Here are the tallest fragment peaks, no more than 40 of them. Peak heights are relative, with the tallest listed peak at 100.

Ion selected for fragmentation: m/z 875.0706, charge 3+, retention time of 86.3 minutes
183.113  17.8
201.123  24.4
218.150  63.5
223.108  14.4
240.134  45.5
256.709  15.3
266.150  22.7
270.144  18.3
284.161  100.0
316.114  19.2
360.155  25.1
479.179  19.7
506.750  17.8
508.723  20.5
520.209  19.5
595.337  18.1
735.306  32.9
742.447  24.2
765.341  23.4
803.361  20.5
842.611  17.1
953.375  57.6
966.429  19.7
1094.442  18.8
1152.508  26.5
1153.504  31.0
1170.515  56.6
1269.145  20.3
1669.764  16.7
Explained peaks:
y2 +AK	218.150
y6	765.341
y8++ +HN	508.723
y10 +PG	1170.515
b2 +LS	201.123
y10-H2O	1152.508
b2-H2O	183.113
b3-H2O	284.161
internal-GEE	316.114
internal-PFD	360.155
internal-YGEE	479.179
y10-H2O isotope	1153.504
Likeliest peptide: LSTVSYGEEKPFDPGHNEEAW(+31.99)AK
ID confidence: outside chance, 35%
Alternatives: n/a

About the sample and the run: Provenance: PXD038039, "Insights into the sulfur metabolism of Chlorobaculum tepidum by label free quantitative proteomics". The sample originates from Chlorobaculum tepidum TLS. Sample details: material: whole cell lysate; time: 40 hours post incubation. The peptides come from proteins digested with trypsin. Fragmentation technique: HCD.